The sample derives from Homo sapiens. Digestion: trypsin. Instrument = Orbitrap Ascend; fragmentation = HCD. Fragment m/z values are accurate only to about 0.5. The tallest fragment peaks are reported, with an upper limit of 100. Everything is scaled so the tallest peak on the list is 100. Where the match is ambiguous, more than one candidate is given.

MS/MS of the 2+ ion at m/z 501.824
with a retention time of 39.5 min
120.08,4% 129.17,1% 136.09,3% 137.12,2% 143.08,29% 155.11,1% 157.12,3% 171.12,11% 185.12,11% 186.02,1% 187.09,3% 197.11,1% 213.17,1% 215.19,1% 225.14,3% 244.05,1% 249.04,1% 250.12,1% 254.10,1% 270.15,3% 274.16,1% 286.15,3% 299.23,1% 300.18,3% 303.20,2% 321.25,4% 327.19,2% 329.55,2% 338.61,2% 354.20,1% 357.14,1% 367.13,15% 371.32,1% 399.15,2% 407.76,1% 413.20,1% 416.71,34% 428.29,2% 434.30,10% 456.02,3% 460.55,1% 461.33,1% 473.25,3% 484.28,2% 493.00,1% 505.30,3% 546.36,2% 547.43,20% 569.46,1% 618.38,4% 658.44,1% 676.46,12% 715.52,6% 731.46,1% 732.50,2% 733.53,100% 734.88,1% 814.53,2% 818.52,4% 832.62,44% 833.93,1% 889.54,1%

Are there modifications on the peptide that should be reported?
Yes, the following: a heavy SILAC label on K8 and a heavy SILAC label on R9.

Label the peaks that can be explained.
185.12  y1 +R[Label:13C(6)15N(4)]
321.25  y2 +K[Label:13C(6)15N(2)]
434.30  y3 +I
547.43  y4 +I
676.46  y5 +E
733.53  y6 +G
367.13  y6^2+
832.62  y7 +V
416.71  y7^2+
473.25  y8^2+ +L
171.12  b2 +GL
270.15  b3 +V
818.52  b8
715.52  y6-H2O
814.53  y7-H2O
143.08  a2

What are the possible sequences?
GLVGEIIK[Label:13C(6)15N(2)]R[Label:13C(6)15N(4)]
Posterior probability: 99%

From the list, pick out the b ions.
b2, b3 and b8.

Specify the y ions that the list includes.
y1, y2, y3, y4, y5, y6, y7 and y8.

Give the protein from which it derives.
Nucleoside diphosphate kinase A (NME1, P15531), residues 19 to 27; the same sequence is also encoded elsewhere (other genes: 1).

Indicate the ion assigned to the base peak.
The m/z 733.53 peak is y6, meaning the last 6 residues (GEIIKR), charge 1+.